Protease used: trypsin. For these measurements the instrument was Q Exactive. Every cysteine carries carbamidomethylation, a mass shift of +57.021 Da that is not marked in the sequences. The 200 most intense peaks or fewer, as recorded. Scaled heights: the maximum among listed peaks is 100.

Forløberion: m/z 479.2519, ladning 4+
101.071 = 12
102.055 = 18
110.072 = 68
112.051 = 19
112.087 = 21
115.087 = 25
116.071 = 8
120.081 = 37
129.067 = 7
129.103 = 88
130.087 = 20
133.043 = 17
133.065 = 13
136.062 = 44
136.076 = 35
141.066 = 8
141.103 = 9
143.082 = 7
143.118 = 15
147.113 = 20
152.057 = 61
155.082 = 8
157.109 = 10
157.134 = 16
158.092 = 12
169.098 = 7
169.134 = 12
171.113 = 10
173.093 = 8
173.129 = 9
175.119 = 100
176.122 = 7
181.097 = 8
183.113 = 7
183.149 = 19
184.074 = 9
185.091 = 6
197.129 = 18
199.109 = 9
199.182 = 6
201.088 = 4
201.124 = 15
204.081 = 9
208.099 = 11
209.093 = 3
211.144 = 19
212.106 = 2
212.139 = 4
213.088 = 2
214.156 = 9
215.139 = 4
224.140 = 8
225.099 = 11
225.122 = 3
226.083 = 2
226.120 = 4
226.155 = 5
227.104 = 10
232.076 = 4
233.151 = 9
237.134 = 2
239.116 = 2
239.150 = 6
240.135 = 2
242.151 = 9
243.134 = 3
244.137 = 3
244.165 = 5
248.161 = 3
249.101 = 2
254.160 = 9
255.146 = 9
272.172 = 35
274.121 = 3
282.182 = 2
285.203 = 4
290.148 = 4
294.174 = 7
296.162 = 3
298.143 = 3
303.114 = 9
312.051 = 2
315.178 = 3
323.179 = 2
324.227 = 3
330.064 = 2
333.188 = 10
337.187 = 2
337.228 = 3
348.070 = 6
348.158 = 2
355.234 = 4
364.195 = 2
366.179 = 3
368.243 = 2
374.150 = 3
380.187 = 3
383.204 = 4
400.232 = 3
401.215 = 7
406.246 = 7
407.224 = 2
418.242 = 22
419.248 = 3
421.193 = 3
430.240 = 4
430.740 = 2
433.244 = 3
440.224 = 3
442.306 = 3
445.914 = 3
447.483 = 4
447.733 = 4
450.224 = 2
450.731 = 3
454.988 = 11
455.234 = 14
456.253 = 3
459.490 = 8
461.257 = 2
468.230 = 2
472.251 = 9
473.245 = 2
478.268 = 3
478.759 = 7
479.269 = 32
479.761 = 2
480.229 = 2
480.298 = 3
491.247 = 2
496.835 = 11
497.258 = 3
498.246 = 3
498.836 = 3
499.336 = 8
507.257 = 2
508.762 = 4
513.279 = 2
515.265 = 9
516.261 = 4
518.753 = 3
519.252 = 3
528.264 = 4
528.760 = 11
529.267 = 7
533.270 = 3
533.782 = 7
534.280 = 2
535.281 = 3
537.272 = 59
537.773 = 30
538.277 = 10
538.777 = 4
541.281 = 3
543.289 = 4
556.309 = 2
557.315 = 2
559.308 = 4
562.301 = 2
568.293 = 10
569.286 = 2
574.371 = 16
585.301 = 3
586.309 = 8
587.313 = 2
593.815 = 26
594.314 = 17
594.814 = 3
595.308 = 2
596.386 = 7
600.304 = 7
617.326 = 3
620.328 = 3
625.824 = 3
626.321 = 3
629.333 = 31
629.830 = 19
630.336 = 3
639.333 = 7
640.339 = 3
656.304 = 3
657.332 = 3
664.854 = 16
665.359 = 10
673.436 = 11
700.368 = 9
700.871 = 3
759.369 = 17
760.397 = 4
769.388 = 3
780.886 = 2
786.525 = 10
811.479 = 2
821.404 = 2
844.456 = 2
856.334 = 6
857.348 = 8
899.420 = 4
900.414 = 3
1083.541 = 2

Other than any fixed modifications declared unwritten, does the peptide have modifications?
Nope.

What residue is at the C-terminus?
Arginine, R.

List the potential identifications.
QLICAAAIGTRPEDKDR
Confidence: 99%
Alternative assignments: -

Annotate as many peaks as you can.
y1 175.12, y2 290.15, y3 418.24, y4 533.27, y6 759.37, y6++ 380.19, y8++ 508.76, y9++ 537.27, y10++ 593.82, y11++ 629.33, y12++ 664.85, y13++ 700.37, b2 242.15, b3 355.23, b4 515.27, b5 586.31, b6 657.33, y1-H2O 157.11, y1-NH3 158.09, y3-H2O 400.23, y3-NH3 401.22, y9-H2O++ 528.26, y9-NH3++ 528.76, y10-NH3++ 585.30, y11-H2O++ 620.33, b2-H2O 224.14, b2-NH3 225.12, b3-H2O 337.23, b4-H2O 497.26, b4-NH3 498.25, b5-H2O 568.29, b5-NH3 569.29, b6-H2O 639.33, a1 101.07, a2 214.16, int(CAA) 303.11, int(GTR) 315.18, int(CAAA) 374.15, int(RPE) 383.20, imm E 102.06, imm R-NH3 112.09, imm C(cam) 133.04, y1 isotope 176.12, y3 isotope 419.25, y9++ isotope 537.77, y9++ 2nd isotope 538.28, y9++ 3rd isotope 538.78, b5 isotope 587.31, y10++ isotope 594.31, y10++ 2nd isotope 594.81, y11++ isotope 629.83, y11++ 2nd isotope 630.34, b6-H2O isotope 640.34, y12++ isotope 665.36, y13++ isotope 700.87

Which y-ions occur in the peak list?
y1, y2, y3, y4, y6, y8, y9, y10, y11, y12 and y13.

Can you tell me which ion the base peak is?
m/z 175.119, ion y1, the last residue (R), charge 1+.

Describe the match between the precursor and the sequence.
Expected m/z 479.2520; deviation -0.2 ppm.